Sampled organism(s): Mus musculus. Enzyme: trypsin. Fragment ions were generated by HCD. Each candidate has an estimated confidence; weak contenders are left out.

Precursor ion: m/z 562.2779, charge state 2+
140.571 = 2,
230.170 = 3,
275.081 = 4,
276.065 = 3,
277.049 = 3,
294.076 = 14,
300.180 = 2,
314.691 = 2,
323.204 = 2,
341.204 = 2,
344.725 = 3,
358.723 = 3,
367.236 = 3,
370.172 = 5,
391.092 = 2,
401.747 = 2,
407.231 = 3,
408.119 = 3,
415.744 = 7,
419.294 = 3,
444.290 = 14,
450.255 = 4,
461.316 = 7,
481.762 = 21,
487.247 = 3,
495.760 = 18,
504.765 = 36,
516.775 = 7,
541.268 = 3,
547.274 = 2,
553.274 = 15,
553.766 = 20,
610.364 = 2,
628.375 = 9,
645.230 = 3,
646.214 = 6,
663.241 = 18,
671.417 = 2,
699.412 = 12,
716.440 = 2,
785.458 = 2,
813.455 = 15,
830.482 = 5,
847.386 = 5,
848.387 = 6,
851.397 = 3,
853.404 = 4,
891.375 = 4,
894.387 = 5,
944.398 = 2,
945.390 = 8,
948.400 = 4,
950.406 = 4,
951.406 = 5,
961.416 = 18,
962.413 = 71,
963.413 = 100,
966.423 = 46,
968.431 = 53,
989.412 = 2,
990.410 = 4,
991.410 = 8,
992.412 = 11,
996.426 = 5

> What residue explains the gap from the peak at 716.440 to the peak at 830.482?
The gap comes to 114.042. The residue that fits is asparagine (N), residue mass 114.043.

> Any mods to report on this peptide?
Reportable modification: yes; a TMTpro tag on the N-terminus and carbamidomethylation on C6.

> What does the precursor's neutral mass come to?
The expression (m/z − 1.00728) × 2 evaluates to 1122.541 Da.

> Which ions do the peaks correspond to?
294.076 = y2; 408.119 = y3; 663.241 = y6; 461.316 = b1; 716.440 = b4; 358.723 = b4++; 830.482 = b5; 415.744 = b5++; 495.760 = b6++; 276.065 = y2-H2O; 391.092 = y3-NH3; 645.230 = y6-H2O; 646.214 = y6-NH3; 628.375 = b3-NH3; 699.412 = b4-NH3; 813.455 = b5-NH3; 407.231 = b5-NH3++; 487.247 = b6-NH3++; 553.274 = precursor-H2O++; 553.766 = precursor-NH3++; 370.172 = internal PSAN

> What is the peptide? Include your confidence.
* (tmtpro)-RPSANC(cam)D - 90%

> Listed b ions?
b1, b4, b5 and b6.

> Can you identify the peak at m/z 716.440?
m/z 716.440, ion b4, the first 4 residues (RPSA), charge 1+.